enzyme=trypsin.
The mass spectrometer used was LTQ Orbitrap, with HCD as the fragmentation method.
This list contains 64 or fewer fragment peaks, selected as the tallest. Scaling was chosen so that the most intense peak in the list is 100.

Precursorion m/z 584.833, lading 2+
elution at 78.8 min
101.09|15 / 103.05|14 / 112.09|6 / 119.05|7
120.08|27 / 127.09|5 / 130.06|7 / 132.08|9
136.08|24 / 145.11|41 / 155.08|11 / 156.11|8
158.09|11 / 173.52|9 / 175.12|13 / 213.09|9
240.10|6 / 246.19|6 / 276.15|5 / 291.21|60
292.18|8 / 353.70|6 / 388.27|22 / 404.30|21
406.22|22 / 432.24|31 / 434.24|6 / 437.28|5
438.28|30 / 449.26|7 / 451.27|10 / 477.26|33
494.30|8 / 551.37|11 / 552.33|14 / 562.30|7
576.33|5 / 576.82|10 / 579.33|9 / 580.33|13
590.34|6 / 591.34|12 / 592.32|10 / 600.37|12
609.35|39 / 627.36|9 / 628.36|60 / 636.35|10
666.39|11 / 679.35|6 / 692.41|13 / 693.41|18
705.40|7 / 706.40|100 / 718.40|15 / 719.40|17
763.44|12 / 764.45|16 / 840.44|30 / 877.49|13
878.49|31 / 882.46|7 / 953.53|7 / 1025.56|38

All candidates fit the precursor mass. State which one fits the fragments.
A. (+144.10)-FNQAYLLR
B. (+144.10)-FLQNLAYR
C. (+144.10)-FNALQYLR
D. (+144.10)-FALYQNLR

(+144.10)-FNALQYLR, candidate C. Matched b and y ions: 5 for A, 4 for B, 11 for C and 3 for D.

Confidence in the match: 0.99
Marked peaks:
mz,ion
112.09,immonium R-NH3
120.08,immonium F
136.08,immonium Y
145.11,whole tag
158.09,y1-NH3
175.12,y1
292.18,b1
406.22,b2
434.24,y3-NH3
449.26,a3
451.27,y3
477.26,b3
579.33,y4
590.34,b4
692.41,y5
718.40,b5
763.44,y6
877.49,y7